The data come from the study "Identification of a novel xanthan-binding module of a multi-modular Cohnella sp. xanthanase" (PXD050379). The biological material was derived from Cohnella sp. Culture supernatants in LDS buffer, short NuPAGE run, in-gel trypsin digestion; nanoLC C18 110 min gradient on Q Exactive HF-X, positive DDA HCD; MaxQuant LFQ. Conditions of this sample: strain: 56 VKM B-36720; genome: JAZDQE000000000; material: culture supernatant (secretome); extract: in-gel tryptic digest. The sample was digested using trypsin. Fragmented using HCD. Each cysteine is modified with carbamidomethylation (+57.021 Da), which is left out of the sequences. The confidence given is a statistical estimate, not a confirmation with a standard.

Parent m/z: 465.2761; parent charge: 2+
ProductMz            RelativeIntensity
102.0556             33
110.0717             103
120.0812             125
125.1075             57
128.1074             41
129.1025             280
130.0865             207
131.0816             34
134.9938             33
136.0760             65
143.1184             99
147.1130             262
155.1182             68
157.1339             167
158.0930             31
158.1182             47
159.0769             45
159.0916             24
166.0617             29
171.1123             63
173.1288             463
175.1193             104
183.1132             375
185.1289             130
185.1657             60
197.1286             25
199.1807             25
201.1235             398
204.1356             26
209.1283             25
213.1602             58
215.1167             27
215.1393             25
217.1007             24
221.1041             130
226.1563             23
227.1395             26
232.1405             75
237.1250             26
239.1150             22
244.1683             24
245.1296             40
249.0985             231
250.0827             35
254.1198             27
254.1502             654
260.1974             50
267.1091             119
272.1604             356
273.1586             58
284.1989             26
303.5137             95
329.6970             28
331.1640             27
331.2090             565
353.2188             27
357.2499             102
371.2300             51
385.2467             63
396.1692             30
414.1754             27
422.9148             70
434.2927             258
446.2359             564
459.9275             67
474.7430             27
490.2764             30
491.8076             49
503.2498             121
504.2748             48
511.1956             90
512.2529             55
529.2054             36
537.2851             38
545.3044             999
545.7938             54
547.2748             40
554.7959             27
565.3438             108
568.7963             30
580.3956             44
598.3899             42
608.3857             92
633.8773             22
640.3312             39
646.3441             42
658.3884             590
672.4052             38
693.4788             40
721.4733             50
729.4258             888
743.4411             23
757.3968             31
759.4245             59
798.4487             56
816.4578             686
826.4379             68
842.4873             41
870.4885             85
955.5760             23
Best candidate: LSALVDVGR
Probability correct: 0.99
Modifications: none
Precursor error: +3.7 ppm
Explained intensity: 63%
Bond coverage: 8 of 8
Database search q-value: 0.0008
Measured neutral mass: 928.538 Da
Order not shown by the fragments: none
Identified fragments: y5 (545.3044); y7 (729.4258); y8 (816.4578); b3-H2O (254.1502); y6 (658.3884); y3 (331.2090); y4 (446.2359); a2 (173.1288); b2 (201.1235); b2-H2O (183.1132); b3 (272.1604); AL-CO internal (157.1339); AL internal (185.1289); y1 (175.1193); a4 (357.2499); y2 (232.1405); b4 (385.2467); LV-CO internal (185.1657); y5++ (273.1586); LV internal (213.1602); y8-H2O (798.4487); SALV internal (371.2300); SA internal (159.0769); SA-CO internal (131.0816); y1-NH3 (158.0930); y6++ (329.6970); y2-NH3 (215.1167); ALV internal (284.1989); a3 (244.1683)